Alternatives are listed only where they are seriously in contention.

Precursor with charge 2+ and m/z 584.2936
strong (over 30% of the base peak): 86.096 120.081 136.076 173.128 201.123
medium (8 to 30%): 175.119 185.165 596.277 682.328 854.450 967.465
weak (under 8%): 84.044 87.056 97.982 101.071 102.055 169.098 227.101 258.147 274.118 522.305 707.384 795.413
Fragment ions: imm(L/I) (86.096); imm(F) (120.081); a(2) (173.128); y(1) (175.119); b(2) (201.123); b(3) (258.147); y(4) (522.305); y(5) (682.328); y(6) (795.413); y(8) (967.465)
Putative peptide: SLGDIC(cam)FSLR
Conf.: 0.99
Calculated monoisotopic mass: 1166.5754 Da; Cleavages seen: 6 of 9; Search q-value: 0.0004; Measured neutral mass: 1166.573 Da

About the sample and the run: The sample was sourced from Caenorhabditis elegans. Conditions of this sample: material: whole animals, neuronal proteins labelled by TurboID; genotype: pkc-1(nj3) loss of function; pan-neuronal TurboID; time: young adult; extract: streptavidin-enriched proteins, total peptides. The peptides result from digestion with trypsin. MS2 spectra: HCD, acquired on Q Exactive HF.